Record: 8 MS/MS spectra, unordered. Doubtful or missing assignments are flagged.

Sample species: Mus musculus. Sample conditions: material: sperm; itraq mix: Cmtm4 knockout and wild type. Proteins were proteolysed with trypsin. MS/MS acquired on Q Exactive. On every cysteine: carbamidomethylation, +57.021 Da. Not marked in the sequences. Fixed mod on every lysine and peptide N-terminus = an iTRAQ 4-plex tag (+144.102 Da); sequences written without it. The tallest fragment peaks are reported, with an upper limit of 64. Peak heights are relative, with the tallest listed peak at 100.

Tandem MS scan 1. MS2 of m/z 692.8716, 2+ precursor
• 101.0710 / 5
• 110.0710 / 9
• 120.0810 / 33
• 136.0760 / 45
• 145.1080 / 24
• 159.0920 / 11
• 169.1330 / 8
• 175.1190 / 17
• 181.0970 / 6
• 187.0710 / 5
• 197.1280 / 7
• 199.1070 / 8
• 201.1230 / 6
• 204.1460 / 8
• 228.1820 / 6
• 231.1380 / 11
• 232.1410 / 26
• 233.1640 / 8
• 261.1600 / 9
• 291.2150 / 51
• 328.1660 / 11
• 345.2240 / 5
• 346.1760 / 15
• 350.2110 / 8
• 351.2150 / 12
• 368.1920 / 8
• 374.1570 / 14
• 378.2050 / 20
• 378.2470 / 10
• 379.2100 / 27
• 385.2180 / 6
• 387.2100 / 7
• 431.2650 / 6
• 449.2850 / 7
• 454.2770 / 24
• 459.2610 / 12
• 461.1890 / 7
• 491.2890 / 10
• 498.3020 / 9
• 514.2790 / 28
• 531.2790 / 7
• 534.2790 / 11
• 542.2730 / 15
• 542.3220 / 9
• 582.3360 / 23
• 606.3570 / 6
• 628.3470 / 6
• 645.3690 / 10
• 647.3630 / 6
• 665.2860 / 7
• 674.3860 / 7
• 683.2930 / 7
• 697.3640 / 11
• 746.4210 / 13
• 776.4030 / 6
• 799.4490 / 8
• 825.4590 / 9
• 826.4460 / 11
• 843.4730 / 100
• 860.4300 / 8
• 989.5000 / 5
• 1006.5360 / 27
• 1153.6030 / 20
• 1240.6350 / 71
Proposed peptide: SFYPTFLIN[Ammonia-loss]R, leaning, 75%
Fragment assignments:
175.1190	y1
385.2180	y3
498.3020	y4
645.3690	y5
746.4210	y6
843.4730	y7
1006.5360	y8
1153.6030	y9
232.1410	b1
379.2100	b2
542.2730	b3
368.1920	y3-NH3
628.3470	y5-NH3
825.4590	y7-H2O
826.4460	y7-NH3
989.5000	y8-NH3
204.1460	a1
351.2150	a2
514.2790	a3
181.0970	int(PT-H2O)
199.1070	int(PT)
233.1640	int(FL-CO)
261.1600	int(FL)
328.1660	int(PTF-H2O)
346.1760	int(PTF)
459.2610	int(PTFL)
120.0810	immonium F
136.0760	immonium Y
145.1080	intact tag

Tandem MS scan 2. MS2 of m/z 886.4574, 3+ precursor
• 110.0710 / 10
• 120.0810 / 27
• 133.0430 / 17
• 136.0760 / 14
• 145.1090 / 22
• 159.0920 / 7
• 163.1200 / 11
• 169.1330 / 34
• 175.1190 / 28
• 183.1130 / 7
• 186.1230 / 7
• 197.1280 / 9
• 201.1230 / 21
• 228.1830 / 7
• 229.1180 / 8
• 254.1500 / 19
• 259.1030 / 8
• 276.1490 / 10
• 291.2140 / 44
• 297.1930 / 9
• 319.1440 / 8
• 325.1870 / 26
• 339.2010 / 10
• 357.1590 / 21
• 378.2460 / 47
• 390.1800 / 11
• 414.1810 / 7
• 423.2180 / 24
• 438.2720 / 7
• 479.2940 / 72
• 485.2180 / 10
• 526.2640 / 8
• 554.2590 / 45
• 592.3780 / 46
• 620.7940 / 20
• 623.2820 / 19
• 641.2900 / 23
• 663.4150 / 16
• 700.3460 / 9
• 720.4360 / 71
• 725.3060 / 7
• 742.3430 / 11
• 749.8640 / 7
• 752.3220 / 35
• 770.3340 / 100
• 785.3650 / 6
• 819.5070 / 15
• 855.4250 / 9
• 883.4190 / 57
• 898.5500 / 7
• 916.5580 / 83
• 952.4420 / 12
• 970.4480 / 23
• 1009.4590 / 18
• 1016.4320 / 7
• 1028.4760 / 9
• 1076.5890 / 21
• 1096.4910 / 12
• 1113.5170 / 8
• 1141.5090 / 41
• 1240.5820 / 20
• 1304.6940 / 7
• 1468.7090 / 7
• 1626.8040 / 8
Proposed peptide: MFMSELSGNVIDICPVGALTSK, confident, 99%
Mods: only the fixed ones; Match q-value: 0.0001; Residues the ladder does not order: G8-N9, D12-I13
Fragment assignments:
291.2140	y1
378.2460	y2
479.2940	y3
592.3780	y4
663.4150	y5
720.4360	y6
819.5070	y7
916.5580	y8
1076.5890	y9
1304.6940	y11
276.1490	b1
423.2180	b2
554.2590	b3
641.2900	b4
770.3340	b5
883.4190	b6
970.4480	b7
1141.5090	b9
1240.5820	b10
898.5500	y8-H2O
623.2820	b4-H2O
752.3220	b5-H2O
952.4420	b7-H2O
1009.4590	b8-H2O
526.2640	a3
742.3430	a5
855.4250	a6
1113.5170	a9
169.1330	int(PV-CO)
183.1130	int(LS-H2O)
197.1280	int(PV)
201.1230	int(LS)
229.1180	int(ID)
254.1500	int(PVG)
259.1030	int(SGN)
325.1870	int(PVGA)
357.1590	int(CPV)
414.1810	int(CPVG)
438.2720	int(PVGAL)
120.0810	immonium F
133.0430	immonium C(cam)
145.1090	intact tag

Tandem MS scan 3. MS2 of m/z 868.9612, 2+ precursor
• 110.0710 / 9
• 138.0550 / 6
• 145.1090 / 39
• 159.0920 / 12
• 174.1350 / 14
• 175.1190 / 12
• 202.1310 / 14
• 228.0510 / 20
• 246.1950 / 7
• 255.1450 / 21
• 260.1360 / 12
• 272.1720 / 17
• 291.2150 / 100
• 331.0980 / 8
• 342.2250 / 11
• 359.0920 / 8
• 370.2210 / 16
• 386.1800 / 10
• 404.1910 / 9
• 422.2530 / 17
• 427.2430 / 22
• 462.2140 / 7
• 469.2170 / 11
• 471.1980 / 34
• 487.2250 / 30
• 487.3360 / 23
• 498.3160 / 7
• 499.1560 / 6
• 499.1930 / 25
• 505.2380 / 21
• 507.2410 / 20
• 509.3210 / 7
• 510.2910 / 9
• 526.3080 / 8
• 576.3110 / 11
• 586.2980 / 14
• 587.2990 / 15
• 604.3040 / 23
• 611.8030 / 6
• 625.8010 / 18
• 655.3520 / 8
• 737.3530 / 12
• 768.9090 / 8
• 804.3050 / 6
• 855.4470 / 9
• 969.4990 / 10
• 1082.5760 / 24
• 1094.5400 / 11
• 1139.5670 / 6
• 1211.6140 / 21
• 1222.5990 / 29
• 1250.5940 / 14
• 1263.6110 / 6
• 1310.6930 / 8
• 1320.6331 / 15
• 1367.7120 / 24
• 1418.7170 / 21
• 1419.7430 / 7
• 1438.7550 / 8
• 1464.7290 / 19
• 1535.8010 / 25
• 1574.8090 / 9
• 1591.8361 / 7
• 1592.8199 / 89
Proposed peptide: no peptide assigned

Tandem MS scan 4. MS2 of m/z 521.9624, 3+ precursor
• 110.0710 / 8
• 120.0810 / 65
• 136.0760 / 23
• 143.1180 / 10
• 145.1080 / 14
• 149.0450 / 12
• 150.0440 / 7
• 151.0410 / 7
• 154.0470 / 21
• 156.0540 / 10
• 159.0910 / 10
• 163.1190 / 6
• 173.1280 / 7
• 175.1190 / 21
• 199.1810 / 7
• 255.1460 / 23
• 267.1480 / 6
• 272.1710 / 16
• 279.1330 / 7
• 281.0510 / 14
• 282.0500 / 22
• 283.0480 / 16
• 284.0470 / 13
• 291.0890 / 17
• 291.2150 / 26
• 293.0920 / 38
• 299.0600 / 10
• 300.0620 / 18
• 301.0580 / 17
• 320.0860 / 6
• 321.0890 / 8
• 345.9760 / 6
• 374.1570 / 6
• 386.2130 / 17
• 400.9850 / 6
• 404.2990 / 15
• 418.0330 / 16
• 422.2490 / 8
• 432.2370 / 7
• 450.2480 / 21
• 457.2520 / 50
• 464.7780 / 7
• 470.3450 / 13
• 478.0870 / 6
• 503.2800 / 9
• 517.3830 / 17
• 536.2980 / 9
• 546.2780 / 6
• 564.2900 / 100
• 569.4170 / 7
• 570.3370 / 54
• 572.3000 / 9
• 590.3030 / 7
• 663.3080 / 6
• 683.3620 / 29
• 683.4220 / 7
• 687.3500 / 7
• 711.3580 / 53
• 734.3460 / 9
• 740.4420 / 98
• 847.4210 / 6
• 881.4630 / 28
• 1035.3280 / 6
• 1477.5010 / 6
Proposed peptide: ASFNFLGLLANPR, confident, 99%
Mods: only the fixed ones; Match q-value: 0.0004; Residues the ladder does not order: A1-F3
Fragment assignments:
175.1190	y1
272.1710	y2
386.2130	y3
457.2520	y4
570.3370	y5
683.4220	y6
740.4420	y7
450.2480	b3
564.2900	b4
711.3580	b5
881.4630	b7
255.1460	y2-NH3
432.2370	b3-H2O
546.2780	b4-H2O
422.2490	a3
536.2980	a4
683.3620	a5
120.0810	immonium F
145.1080	intact tag

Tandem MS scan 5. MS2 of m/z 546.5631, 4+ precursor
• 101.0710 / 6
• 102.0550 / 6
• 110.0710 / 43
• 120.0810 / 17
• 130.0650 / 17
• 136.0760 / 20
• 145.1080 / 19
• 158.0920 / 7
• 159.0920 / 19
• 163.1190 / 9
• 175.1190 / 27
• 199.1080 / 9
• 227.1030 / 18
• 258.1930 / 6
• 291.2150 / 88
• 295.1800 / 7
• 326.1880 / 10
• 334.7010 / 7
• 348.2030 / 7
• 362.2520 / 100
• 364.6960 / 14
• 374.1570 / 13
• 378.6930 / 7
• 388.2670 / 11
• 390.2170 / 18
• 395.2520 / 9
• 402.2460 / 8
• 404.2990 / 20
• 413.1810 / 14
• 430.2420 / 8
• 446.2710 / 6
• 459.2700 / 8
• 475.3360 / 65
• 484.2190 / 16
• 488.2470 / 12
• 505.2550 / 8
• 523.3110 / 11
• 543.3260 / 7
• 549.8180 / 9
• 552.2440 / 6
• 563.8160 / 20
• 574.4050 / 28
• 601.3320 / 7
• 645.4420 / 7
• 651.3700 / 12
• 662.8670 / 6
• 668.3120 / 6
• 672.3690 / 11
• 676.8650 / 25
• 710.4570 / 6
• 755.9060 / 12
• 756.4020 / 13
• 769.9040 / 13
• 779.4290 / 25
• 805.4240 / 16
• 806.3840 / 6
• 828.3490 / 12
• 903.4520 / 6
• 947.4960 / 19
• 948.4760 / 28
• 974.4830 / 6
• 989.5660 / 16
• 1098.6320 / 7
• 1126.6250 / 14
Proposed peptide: LHQQQPLHPEWAVLAK, confident, 99%
Mods: only the fixed ones; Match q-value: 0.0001; Residues the ladder does not order: P6-L7, P9-E10
Fragment assignments:
291.2150	y1
362.2520	y2
475.3360	y3
574.4050	y4
645.4420	y5
258.1930	b1
395.2520	b2
523.3110	b3
651.3700	b4
326.1880	b4++
779.4290	b5
390.2170	b5++
989.5660	b7
1126.6250	b8
563.8160	b8++
676.8650	b10++
769.9040	b11++
805.4240	b12++
1098.6320	a8
199.1080	int(PE-CO)
227.1030	int(PE)
348.2030	int(PLH)
413.1810	int(PEW)
484.2190	int(PEWA)
101.0710	immonium Q
102.0550	immonium E
110.0710	immonium H
159.0920	immonium W
145.1080	intact tag

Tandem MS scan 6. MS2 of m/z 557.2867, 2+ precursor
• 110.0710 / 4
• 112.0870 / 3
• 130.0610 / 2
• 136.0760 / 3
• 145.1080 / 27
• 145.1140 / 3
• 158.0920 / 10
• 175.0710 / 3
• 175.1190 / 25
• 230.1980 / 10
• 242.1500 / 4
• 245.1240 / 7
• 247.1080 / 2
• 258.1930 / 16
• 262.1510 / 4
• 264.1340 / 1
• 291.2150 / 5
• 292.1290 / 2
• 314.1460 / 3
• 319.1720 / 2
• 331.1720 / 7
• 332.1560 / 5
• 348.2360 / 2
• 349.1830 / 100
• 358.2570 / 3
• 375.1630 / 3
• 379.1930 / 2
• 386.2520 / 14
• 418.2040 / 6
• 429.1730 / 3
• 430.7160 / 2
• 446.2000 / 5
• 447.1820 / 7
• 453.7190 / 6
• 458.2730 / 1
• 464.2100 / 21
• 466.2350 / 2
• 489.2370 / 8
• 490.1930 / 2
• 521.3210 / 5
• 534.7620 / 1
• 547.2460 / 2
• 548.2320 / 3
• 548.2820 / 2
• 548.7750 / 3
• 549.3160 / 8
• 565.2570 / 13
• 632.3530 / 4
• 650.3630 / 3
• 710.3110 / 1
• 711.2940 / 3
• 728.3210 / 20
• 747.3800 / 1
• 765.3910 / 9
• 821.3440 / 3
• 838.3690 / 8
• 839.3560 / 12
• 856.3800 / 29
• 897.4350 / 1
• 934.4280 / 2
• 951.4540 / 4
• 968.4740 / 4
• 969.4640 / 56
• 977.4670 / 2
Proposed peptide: LQYTN[Deamidated]SSR, confident, 99%
Mods: deamidation on N5; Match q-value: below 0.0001; Residues the ladder does not order: none
Fragment assignments:
175.1190	y1
262.1510	y2
349.1830	y3
464.2100	y4
565.2570	y5
728.3210	y6
856.3800	y7
258.1930	b1
386.2520	b2
549.3160	b3
650.3630	b4
765.3910	b5
158.0920	y1-NH3
245.1240	y2-NH3
331.1720	y3-H2O
332.1560	y3-NH3
446.2000	y4-H2O
447.1820	y4-NH3
547.2460	y5-H2O
548.2320	y5-NH3
710.3110	y6-H2O
711.2940	y6-NH3
838.3690	y7-H2O
839.3560	y7-NH3
632.3530	b4-H2O
747.3800	b5-H2O
230.1980	a1
358.2570	a2
521.3210	a3
548.2820	precursor-H2O++
548.7750	precursor-NH3++
175.0710	int(SS)
264.1340	int(QY-CO)
292.1290	int(QY)
112.0870	immonium R-NH3
136.0760	immonium Y
145.1080	intact tag

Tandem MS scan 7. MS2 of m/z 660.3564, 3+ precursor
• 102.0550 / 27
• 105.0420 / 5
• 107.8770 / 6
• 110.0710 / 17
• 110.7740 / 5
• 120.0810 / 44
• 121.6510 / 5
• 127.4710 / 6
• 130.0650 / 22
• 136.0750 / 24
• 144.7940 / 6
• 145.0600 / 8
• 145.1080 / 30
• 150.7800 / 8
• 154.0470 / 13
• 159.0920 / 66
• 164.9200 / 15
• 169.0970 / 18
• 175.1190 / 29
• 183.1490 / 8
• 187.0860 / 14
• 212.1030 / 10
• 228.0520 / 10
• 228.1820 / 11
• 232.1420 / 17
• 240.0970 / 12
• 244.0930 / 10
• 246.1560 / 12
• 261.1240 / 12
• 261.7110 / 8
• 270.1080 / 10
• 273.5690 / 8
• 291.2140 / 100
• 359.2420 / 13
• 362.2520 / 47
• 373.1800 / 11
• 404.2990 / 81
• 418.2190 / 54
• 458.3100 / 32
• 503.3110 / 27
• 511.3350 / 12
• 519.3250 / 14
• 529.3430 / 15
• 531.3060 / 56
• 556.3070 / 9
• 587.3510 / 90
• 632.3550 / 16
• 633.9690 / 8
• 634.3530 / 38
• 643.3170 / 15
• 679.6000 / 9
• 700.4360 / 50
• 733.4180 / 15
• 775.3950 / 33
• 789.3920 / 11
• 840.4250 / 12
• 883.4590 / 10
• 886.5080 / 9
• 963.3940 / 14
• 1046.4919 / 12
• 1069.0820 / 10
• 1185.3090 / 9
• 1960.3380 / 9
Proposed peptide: TLVELWEGSSVDDIK, confident, 99%
Mods: only the fixed ones; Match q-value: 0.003; Residues the ladder does not order: E7-S10
Fragment assignments:
291.2140	y1
404.2990	y2
519.3250	y3
634.3530	y4
733.4180	y5
246.1560	b1
359.2420	b2
458.3100	b3
587.3510	b4
700.4360	b5
886.5080	b6
102.0550	immonium E
159.0920	immonium W
145.1080	intact tag

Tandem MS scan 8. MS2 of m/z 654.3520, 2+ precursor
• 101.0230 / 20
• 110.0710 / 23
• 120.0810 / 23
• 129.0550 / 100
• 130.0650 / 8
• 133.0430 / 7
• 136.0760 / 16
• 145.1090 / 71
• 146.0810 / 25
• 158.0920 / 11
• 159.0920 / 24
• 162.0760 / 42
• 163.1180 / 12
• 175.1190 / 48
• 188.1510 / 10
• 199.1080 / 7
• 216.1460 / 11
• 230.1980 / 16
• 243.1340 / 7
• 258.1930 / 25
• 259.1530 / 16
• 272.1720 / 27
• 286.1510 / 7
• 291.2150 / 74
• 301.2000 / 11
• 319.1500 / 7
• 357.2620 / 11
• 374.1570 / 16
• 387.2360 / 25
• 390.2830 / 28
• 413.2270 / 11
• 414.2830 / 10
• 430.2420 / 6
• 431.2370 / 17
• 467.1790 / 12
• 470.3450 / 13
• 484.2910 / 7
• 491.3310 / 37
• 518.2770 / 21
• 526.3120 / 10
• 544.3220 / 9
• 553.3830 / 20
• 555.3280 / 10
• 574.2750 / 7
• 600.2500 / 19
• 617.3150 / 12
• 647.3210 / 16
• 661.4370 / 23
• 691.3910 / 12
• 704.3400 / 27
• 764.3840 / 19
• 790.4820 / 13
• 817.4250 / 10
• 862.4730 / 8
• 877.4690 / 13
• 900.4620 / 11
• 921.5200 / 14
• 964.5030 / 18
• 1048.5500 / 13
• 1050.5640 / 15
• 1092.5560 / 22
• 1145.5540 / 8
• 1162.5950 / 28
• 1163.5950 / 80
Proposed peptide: AQSLFWQQR, confident, 99%
Mods: only the fixed ones; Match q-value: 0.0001; Residues the ladder does not order: none
Fragment assignments:
175.1190	y1
617.3150	y4
764.3840	y5
964.5030	y7
1092.5560	y8
216.1460	b1
431.2370	b3
544.3220	b4
691.3910	b5
877.4690	b6
158.0920	y1-NH3
286.1510	y2-NH3
413.2270	b3-H2O
526.3120	b4-H2O
188.1510	a1
120.0810	immonium F
159.0920	immonium W
145.1090	intact tag